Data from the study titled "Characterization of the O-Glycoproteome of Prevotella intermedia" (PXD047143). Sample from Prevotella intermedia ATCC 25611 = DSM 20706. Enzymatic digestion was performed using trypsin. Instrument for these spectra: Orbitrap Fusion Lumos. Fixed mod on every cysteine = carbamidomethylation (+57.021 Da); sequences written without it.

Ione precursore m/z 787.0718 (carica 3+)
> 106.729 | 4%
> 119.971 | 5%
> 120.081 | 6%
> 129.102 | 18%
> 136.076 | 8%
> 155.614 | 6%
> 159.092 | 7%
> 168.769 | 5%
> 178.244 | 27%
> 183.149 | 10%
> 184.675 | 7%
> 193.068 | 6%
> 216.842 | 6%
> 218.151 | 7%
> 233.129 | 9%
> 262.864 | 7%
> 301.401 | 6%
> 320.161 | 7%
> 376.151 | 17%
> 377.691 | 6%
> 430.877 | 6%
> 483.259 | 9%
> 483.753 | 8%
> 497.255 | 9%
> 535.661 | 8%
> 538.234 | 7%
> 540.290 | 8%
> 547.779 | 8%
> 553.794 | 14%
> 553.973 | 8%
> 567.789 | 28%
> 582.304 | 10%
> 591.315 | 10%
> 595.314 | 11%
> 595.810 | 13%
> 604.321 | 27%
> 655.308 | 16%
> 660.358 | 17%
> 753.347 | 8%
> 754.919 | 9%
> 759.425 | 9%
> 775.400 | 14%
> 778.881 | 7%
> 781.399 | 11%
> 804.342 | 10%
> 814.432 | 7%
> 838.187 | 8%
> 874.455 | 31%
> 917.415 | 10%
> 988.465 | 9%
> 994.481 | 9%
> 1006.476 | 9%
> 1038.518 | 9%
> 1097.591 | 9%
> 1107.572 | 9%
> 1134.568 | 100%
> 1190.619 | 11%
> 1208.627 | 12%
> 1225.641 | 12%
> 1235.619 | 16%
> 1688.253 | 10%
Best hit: QGDKDKPLELTPYDVVDDIAK 90%
Bonds covered: 6 of 20
Precursor neutral mass: 2358.194 Da
Stretches of unproven order: Q1-L10, P12-Y13, V16-I19, A20-K21
Labelled peaks:
129.102,y1-H2O
136.076,imm. Y
218.151,y2
376.151,internal PYD
497.255,b9-H2O++
553.794,b10-H2O++
567.789,y10++
604.321,b11-H2O++
655.308,b6-NH3
660.358,y6
759.425,y7
781.399,p-NH3+++
874.455,y8
994.481,b9-NH3
1006.476,b18-NH3++
1107.572,b10-NH3
1134.568,y10
1208.627,b11-NH3
1225.641,b11
1235.619,y11